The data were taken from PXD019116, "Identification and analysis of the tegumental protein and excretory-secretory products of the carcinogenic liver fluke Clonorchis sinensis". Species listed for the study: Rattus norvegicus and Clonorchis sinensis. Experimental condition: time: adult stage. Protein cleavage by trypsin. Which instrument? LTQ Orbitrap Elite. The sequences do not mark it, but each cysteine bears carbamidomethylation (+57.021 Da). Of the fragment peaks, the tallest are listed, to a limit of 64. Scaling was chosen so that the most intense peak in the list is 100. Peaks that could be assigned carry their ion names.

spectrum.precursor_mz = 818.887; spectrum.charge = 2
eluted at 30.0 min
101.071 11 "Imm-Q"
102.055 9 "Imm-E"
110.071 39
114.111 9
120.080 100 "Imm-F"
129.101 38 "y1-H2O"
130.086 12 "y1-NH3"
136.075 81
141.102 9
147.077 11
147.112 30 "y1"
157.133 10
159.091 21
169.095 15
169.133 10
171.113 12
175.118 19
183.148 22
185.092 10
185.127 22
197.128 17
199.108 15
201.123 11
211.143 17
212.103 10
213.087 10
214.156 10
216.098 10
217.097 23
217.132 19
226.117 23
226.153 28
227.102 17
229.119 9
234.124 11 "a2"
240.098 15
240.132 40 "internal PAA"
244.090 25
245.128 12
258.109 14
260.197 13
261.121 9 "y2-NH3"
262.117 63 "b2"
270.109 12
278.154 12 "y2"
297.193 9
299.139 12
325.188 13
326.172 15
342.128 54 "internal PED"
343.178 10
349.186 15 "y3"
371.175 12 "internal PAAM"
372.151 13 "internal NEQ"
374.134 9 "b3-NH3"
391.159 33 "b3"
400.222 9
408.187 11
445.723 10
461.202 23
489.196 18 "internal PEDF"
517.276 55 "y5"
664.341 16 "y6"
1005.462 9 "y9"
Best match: FNEQLPEDFPAAMK
Match confidence: secure
Mods: none; Molecular formula: C74H109N17O23S; Monoisotopic mass: 1635.7603 Da; Explained intensity: 44%; Bond coverage: 8 of 13; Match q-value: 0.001